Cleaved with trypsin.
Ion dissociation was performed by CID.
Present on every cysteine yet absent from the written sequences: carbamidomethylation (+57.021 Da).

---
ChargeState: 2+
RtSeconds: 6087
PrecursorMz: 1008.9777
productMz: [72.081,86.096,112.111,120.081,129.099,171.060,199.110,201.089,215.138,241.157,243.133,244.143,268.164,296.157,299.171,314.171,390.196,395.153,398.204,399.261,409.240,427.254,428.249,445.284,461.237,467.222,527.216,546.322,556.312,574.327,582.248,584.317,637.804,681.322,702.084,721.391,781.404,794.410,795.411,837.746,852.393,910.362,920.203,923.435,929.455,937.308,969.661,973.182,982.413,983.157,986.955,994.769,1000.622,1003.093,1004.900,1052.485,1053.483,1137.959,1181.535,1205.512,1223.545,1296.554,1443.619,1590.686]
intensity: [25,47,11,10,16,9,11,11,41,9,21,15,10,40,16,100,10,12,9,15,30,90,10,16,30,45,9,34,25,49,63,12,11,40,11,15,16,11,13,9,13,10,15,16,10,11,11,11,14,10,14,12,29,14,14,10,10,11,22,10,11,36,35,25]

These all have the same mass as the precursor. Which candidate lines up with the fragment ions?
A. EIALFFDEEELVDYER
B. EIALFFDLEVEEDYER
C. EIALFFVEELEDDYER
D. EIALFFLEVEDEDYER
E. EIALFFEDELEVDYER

A, namely EIALFFDEEELVDYER. The matched b and y ions number 17 for A, 12 for B, 11 for C, 11 for D and 14 for E.

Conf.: almost certain, 99%
Peak assignments:
72.081,imm V
86.096,imm L/I
120.081,imm F
215.138,a2+
243.133,b2+
296.157,b3-H2O+
314.171,b3+
399.261,a4+
409.240,b4-H2O+
427.254,b4+
445.284,internal IALF
467.222,y3+
556.312,b5-H2O+
574.327,b5+
582.248,y4+
681.322,y5+
721.391,b6+
794.410,y6+
852.393,y13++
923.435,y7+
1052.485,y8+
1053.483,y8+ isotope
1181.535,y9+
1205.512,b10-H2O+
1223.545,b10+
1296.554,y10+
1443.619,y11+
1590.686,y12+